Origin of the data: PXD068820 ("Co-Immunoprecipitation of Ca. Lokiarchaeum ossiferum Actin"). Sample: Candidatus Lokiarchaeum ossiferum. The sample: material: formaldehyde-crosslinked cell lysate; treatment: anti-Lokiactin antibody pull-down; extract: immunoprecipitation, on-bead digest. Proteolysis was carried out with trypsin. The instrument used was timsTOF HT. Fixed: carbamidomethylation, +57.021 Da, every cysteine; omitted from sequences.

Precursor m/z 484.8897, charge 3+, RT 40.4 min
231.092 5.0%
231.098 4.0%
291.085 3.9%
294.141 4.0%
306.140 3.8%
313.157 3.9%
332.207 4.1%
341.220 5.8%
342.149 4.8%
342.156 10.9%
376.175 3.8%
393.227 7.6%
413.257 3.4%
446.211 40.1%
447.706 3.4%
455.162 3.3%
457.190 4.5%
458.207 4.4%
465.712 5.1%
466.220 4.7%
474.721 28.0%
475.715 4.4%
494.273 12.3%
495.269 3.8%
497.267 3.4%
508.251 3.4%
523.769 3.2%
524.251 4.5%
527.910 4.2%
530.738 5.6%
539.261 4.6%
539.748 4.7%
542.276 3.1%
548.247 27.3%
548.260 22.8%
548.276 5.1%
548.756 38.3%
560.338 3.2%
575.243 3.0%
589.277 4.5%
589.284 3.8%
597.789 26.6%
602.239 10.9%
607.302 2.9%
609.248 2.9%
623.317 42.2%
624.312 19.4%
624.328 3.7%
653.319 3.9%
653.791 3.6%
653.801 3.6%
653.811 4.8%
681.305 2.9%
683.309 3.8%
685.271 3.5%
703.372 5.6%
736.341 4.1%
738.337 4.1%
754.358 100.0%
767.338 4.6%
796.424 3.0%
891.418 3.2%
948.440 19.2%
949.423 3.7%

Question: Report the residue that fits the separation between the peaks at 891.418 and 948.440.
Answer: For a gap of 57.022, the match is glycine (G), with residue mass 57.021.

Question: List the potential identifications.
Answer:
* EEVFGHMETAFR 0.99

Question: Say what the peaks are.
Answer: 393.227 -> y3, 494.273 -> y4, 623.317 -> y5, 754.358 -> y6, 891.418 -> y7, 446.211 -> y7(2+), 948.440 -> y8, 474.721 -> y8(2+), 548.260 -> y9(2+), 597.789 -> y10(2+), 736.341 -> y6-H2O, 465.712 -> y8-H2O(2+), 539.748 -> y9-NH3(2+), 589.277 -> y10-NH3(2+), 653.801 -> y11-NH3(2+), 681.305 -> b6-H2O, 231.098 -> a2, 342.156 -> FGH internal